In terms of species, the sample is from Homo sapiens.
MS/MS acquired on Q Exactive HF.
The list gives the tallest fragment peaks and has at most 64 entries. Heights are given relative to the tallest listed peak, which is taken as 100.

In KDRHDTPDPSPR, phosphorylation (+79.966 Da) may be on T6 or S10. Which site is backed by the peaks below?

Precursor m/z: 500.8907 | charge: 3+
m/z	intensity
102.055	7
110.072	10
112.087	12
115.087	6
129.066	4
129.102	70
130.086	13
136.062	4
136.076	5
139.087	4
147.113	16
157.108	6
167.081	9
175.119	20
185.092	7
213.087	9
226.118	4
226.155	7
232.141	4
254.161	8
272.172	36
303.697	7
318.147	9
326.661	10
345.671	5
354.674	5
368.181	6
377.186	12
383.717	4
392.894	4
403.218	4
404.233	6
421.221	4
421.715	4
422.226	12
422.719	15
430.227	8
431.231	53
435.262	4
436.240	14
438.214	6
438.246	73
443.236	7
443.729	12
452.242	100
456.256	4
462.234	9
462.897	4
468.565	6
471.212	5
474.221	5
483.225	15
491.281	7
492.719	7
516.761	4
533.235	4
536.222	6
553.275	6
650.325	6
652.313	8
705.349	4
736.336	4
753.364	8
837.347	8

The site of modification is S10; the peptide is KDRHDTPDPS[Phospho]PR. b6++ at 377.186, b8++ at 483.225 and b6 at 753.364 can be explained by S10 but not by T6.

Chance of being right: 99%
Annotated peaks: 175.119 (y1) | 272.172 (y2) | 536.222 (y4) | 652.313 (b5) | 326.661 (b5++) | 753.364 (b6) | 377.186 (b6++) | 483.225 (b8++) | 157.108 (y1-H2O) | 254.161 (y2-H2O) | 438.246 (y4-H3PO4) | 553.275 (y5-H3PO4) | 650.325 (y6-H3PO4) | 226.118 (b2-H2O) | 318.147 (b5-NH3++) | 736.336 (b6-NH3) | 368.181 (b6-H2O++) | 474.221 (b8-H2O++) | 110.072 (imm(H)) | 112.087 (imm(R-NH3))